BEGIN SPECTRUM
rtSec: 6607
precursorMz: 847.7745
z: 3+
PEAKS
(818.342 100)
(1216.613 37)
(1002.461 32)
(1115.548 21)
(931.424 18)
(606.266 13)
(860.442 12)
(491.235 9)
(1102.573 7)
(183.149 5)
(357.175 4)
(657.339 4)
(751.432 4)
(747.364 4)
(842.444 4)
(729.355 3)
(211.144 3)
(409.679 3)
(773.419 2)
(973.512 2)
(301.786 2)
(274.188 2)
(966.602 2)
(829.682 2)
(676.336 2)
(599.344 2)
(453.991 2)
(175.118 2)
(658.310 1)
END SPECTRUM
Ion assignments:
  175.118 y1
  491.235 y4
  606.266 y5
  818.342 y7
  409.679 y7++
  931.424 y8
  1002.461 y9
  1115.548 y10
  676.336 b7
  747.364 b8
  860.442 b9
  1102.573 b11
  1216.613 b12
  658.310 b7-H2O
  729.355 b8-H2O
  842.444 b9-H2O
  183.149 int(PL-CO)
  211.144 int(PL)
  357.175 int(LEN)
Proposed peptides:
#1 FGAGETIAILENPLLALPDDANMR - near certain, 99%
Calculated monoisotopic mass: 2540.2945 Da; Matched intensity: 92%; Cleavages seen: 12 of 23; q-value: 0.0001; Protein's organism: Sordaria macrospora; Neutral mass: 2540.302 Da; Residues whose order the peaks leave open: F1-I7, L10-E11, P13-L14, P18-D19, A21-M23

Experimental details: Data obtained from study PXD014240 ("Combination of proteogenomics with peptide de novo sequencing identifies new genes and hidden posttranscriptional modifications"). Species: Sordaria macrospora. Conditions of this sample: strain: R19027 (wild type); genotype: wild type; genome: PRJNA391581; material: mycelium; time: 7 days; medium: BMM liquid medium; method: trypsin digestion, pH 8. Peptides were produced with trypsin as the protease.